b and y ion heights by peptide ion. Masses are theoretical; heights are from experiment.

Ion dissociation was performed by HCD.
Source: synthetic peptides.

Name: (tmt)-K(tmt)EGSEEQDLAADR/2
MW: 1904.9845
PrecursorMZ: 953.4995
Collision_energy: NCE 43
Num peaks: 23
175.119 87 y1+
290.146 8 y2+
361.183 5 y3+
432.220 14 y4+
545.304 100 y5+
559.808 10 b6++
587.428 20 b1+
623.838 6 b7++
660.331 5 y6+
681.351 97 b8++
716.471 13 b2+
737.893 11 b9++
773.492 5 b3+
788.390 15 y7+
866.444 6 b12++
917.432 10 y8+
989.567 7 b5+
1118.609 6 b6+
1133.507 4 y10+
1190.528 13 y11+
1319.571 7 y12+
1361.695 20 b8+
1731.880 6 b12+

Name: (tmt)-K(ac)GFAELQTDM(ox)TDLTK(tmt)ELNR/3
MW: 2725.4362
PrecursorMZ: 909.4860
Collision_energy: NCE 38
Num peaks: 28
175.119 42 y1+
289.162 11 y2+
338.205 7 b4++
400.276 58 b1+
402.246 26 y3+
402.726 6 b5++
444.777 17 y5++
457.297 24 b2+
459.268 3 b6++
495.301 6 y6++
531.289 13 y4+
551.843 100 y7++
573.821 3 b8++
604.366 39 b3+
609.356 43 y8++
659.880 15 y9++
675.403 40 b4+
733.398 14 y10++
804.445 94 b5+
917.529 39 b6+
989.594 9 y6+
1045.588 20 b7+
1102.678 15 y7+
1146.636 11 b8+
1217.705 13 y8+
1261.663 20 b9+
1276.670 5 b18++
1318.753 7 y9+

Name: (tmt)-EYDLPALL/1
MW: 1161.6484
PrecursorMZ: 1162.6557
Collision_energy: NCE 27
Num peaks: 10
132.102 3 y1+
359.213 9 b1+
413.276 5 y4+
522.276 8 b2+
526.360 2 y5+
637.303 87 b3+
750.387 100 b4+
847.440 9 b5+
918.477 26 b6+
1031.561 38 b7+

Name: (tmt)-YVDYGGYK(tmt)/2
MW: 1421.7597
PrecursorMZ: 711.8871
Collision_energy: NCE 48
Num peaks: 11
376.276 34 y1+
393.234 100 b1+
492.302 16 b2+
539.339 7 y2+
596.361 8 y3+
607.329 55 b3+
653.382 8 y4+
770.392 4 b4+
816.445 6 y5+
827.414 6 b5+
884.435 2 b6+

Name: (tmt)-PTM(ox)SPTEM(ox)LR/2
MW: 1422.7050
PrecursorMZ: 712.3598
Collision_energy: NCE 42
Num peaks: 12
175.119 100 y1+
288.203 32 y2+
327.223 3 b1+
428.271 36 b2+
435.238 6 y3+
564.281 6 y4+
575.306 10 b3+
662.338 20 b4+
762.381 13 y6+
849.413 4 y7+
860.439 5 b6+
989.481 9 b7+

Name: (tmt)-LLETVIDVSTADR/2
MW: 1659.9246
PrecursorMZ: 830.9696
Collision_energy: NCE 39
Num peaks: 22
175.119 82 y1+
290.146 4 y2+
343.254 73 b1+
361.183 7 y3+
456.338 33 b2+
462.231 5 y4+
549.263 10 y5+
585.381 40 b3+
648.331 100 y6+
686.429 37 b4+
763.358 13 y7+
785.497 42 b5+
876.442 13 y8+
898.581 14 b6+
975.511 10 y9+
1013.608 47 b7+
1076.558 20 y10+
1112.676 8 b8+
1199.708 3 b9+
1205.601 20 y11+
1318.685 27 y12+
1486.820 8 b12+

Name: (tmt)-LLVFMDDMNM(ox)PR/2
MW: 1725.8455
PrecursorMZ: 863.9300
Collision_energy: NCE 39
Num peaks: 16
175.119 9 y1+
272.172 29 y2+
343.254 100 b1+
456.338 94 b2+
555.407 66 b3+
664.291 10 y5+
702.475 28 b4+
779.317 7 y6+
833.516 9 b5+
894.344 2 y7+
948.543 18 b6+
1063.570 29 b7+
1194.610 7 b8+
1271.522 3 y10+
1308.653 5 b9+
1384.606 2 y11+

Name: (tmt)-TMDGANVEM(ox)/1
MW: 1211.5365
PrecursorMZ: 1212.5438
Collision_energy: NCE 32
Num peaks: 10
166.053 1 y1+
295.096 1 y2+
331.218 16 b1+
462.258 15 b2+
577.285 100 b3+
634.307 20 b4+
705.344 34 b5+
819.387 90 b6+
918.455 59 b7+
1047.498 52 b8+

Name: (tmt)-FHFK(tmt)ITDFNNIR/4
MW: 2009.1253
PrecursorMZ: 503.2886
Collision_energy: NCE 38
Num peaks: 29
175.119 18 y1+
257.652 37 b2++
288.203 8 y2+
331.187 22 b3++
332.182 2 y5++
340.213 99 b4+++
377.239 37 b1+
377.908 14 b5+++
402.246 46 y3+
411.590 2 b6+++
449.932 33 b7+++
450.596 6 y9+++
498.955 2 b8+++
509.816 72 b4++
514.298 100 b2+
516.289 21 y4+
536.969 2 b9+++
566.358 9 b5++
616.881 3 b6++
661.366 4 b3+
663.357 24 y5+
674.395 30 b7++
675.391 14 y9++
747.929 2 b8++
748.925 6 y10++
778.384 16 y6+
804.951 2 b9++
879.432 14 y7+
992.516 5 y8+

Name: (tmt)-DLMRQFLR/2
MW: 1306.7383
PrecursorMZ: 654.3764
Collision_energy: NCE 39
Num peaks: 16
175.119 100 y1+
288.203 10 y2+
345.197 69 b1+
373.215 15 b4++
435.271 10 y3+
437.244 5 b5++
458.281 43 b2+
482.281 46 y7++
510.779 6 b6++
563.330 19 y4+
567.321 7 b7++
589.322 35 b3+
745.423 17 b4+
873.481 4 b5+
963.556 8 y7+
1020.550 5 b6+

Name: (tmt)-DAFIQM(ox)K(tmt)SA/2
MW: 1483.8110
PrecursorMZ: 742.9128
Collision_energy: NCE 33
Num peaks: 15
345.197 99 b1+
416.234 70 b2+
534.345 31 y3+
535.299 43 y7++
563.303 100 b3+
654.873 8 b7++
676.387 65 b4+
681.380 6 y4+
698.389 7 b8++
804.445 38 b5+
809.439 7 y5+
922.523 4 y6+
951.481 2 b6+
1069.591 3 y7+
1140.628 3 y8+

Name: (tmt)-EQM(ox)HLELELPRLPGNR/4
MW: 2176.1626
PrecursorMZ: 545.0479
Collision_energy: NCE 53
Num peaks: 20
175.119 36 y1+
222.122 1 y4++
289.162 3 y2+
346.183 7 y3+
359.213 77 b1+
386.186 6 b4++
405.241 7 y7++
442.729 2 b5++
443.236 39 y4+
461.783 13 y8++
487.271 100 b2+
507.250 4 b6++
526.304 4 y9++
556.320 14 y5+
582.846 5 y10++
634.307 9 b3+
647.367 3 y11++
703.909 3 y12++
771.366 2 b4+
809.474 1 y7+